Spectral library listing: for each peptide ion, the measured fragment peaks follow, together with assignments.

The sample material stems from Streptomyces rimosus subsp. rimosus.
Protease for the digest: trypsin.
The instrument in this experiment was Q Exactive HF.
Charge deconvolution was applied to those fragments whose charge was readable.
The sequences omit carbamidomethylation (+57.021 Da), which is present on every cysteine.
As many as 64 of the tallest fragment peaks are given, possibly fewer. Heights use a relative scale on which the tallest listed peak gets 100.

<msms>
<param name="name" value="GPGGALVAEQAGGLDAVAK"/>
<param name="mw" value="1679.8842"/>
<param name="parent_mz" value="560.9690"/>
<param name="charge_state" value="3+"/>
<mass>274.188 347.205 714.337 175.119 120.081 730.412 861.401 136.076 258.126 658.396 526.276 552.315 821.454 544.267 587.353 801.453 453.248 242.078 543.281 488.285 147.113 129.103 389.213 766.473 187.070 300.152 201.087 623.356 503.283 235.108 976.431 880.457 260.087 215.138 218.150 551.801 197.129 445.209 129.066 240.098 357.174 517.261 657.316 340.161 879.455 673.391 414.200 526.273 158.093 185.165 155.082 260.197 847.301 254.148 130.087 752.393 183.150 912.441 388.257 524.315 171.113 1023.539 143.118 283.141</mass>
<RelativeIntensity>100 92 82 82 63 58 54 44 39 38 35 32 32 30 29 28 27 26 26 25 24 24 22 21 21 20 20 19 19 18 18 17 16 16 15 15 14 14 14 14 14 13 13 12 12 12 12 12 12 11 11 11 10 10 10 10 10 10 10 9 9 9 9 9</RelativeIntensity>
<ann>"" "" "" "" "" "y8" "" "" "" "" "" "b7" "" "" "" "y9" "b6" "" "" "" "y1" "y1-18" "" "" "" "" "" "b8" "y5" "" "" "b10" "" "" "y2" "" "" "" "" "" "" "" "" "b5" "" "y7" "" "" "" "" "b2" "" "" "" "y1-17" "b9" "" "" "y4" "" "" "" "" ""</ann>
</msms>
Reliability: 99%